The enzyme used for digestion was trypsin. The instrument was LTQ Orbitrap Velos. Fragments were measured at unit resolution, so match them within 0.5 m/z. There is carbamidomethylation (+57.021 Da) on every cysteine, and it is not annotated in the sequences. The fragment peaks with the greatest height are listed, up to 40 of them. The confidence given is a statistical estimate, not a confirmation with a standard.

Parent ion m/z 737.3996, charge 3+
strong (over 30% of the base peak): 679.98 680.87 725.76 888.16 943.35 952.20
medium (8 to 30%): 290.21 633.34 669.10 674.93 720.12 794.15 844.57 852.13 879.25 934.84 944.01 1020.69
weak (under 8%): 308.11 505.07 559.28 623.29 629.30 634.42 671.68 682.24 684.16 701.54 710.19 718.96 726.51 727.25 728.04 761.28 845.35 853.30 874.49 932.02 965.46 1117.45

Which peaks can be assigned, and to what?
m/z 680.87: y17 3+
m/z 725.76: b13 2+
m/z 888.16: y15 2+
m/z 679.98: y11 2+
m/z 952.20: y16 2+
m/z 669.10: b12 2+
m/z 844.57: y14 2+ or b15-H2O 2+
m/z 794.15: y13 2+
m/z 290.21: b3-H2O
m/z 879.25: y15-H2O 2+ or y15-NH3 2+
m/z 852.13: b8
m/z 1020.69: y17 2+
m/z 633.34: y5
m/z 559.28: y9 2+
m/z 308.11: b3
m/z 761.28: y6
m/z 1117.45: y9
m/z 634.42: y5 iso1
m/z 965.46: b9
m/z 874.49: y7
m/z 623.29: y10 2+

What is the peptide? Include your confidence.
  GIHQSTIDLKNELKQCIGR | near certain